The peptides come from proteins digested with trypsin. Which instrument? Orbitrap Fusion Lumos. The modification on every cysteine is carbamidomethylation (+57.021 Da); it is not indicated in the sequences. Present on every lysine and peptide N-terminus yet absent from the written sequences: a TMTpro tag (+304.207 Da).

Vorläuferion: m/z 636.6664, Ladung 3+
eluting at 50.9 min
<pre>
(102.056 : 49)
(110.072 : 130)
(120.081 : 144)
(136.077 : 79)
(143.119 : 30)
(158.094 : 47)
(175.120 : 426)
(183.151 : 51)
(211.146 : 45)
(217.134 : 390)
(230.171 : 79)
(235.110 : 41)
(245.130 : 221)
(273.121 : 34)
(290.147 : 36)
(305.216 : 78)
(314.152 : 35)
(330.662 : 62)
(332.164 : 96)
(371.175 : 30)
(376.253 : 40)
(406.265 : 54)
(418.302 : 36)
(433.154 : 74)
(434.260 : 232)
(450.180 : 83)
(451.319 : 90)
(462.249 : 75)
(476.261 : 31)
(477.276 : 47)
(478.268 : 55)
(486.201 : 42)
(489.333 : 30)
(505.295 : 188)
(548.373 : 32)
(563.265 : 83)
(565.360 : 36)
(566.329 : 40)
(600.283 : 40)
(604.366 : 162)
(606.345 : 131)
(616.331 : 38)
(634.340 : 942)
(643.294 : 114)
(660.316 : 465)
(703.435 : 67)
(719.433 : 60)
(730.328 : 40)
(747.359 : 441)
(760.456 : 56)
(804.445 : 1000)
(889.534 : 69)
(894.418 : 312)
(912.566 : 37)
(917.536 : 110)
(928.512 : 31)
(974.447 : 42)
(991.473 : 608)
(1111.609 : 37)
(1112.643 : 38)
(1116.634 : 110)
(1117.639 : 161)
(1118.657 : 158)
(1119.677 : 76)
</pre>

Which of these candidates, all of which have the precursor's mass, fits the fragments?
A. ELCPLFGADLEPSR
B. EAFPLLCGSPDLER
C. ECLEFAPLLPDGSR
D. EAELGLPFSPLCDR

Select D (EAELGLPFSPLCDR). Matched b and y ions stand at 3 for A, 3 for B, 2 for C and 13 for D.

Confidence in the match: fairly confident, 90%
Peak labels: 175.120 is y1 | 290.147 is y2 | 450.180 is y3 | 563.265 is y4 | 660.316 is y5 | 330.662 is y5++ | 894.418 is y7 | 991.473 is y8 | 434.260 is b1 | 505.295 is b2 | 634.340 is b3 | 804.445 is b5 | 917.536 is b6 | 158.094 is y1-NH3 | 273.121 is y2-NH3 | 433.154 is y3-NH3 | 643.294 is y5-NH3 | 730.328 is y6-NH3 | 974.447 is y8-NH3 | 616.331 is b3-H2O | 406.265 is a1 | 606.345 is a3 | 889.534 is a6 | 183.151 is int(LP-CO) | 211.146 is int(LP) | 217.134 is int(PF-CO) | 235.110 is int(FS) | 245.130 is int(PF) | 314.152 is int(PFS-H2O) | 332.164 is int(PFS) | 371.175 is int(PLC) | 486.201 is int(PLCD) | 102.056 is E immonium | 120.081 is F immonium | 305.216 is tag ion